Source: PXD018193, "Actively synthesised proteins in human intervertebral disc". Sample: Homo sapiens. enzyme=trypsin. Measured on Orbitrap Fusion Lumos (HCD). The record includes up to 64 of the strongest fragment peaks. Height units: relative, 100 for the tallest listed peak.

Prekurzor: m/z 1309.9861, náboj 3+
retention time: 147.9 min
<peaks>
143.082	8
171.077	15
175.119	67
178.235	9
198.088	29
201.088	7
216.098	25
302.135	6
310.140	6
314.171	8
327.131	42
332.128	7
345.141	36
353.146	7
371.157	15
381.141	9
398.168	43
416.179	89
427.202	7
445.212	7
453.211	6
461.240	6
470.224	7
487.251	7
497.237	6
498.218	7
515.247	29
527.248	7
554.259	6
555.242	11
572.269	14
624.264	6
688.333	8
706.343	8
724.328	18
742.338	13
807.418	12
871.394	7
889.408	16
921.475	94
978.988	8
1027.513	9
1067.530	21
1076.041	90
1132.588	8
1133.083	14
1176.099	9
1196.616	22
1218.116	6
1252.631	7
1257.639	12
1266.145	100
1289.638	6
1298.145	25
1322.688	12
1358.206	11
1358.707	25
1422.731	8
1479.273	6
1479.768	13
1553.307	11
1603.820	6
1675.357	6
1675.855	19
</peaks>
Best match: [Carbamidomethyl]-GTEAVGSTFLEAIPM[Oxidation]SLPPDVEFNRPFLC[Carbamidomethyl]ILYDR
How sure: speculative
Alternative assignments: [Carbamidomethyl]-GTEAVGSTFLEAIP[Oxidation]MSLPPDVEFNRPFLC[Carbamidomethyl]ILYDR - speculative
Assigned peaks, taking the likeliest candidate: y1 (175.119); b2-H2O (198.088); internal EA (201.088); b2 (216.098); internal TEA (302.135); internal PPD (310.140); internal LEA (314.171); b3-H2O (327.131); internal PM[Oxidation]S (332.128); b3 (345.141); b4-H2O (398.168); b4 (416.179); internal IPM[Oxidation]S (445.212); y3 (453.211); internal FLEA (461.240); a5 (487.251); b5-H2O (497.237); b5 (515.247); b6-H2O (554.259); b6 (572.269); b8-H2O (742.338); y12++ (807.418); b9-H2O (889.408); y14++ (921.475); y15++ (978.988); y16++ (1027.513); y17-NH3++ (1067.530); y17++ (1076.041); y18++ (1132.588); y18++ isotope (1133.083); y19++ (1176.099); y9 (1196.616); y21-CH4SO++ (1266.145); y21-NH3++ (1289.638); y21++ (1298.145)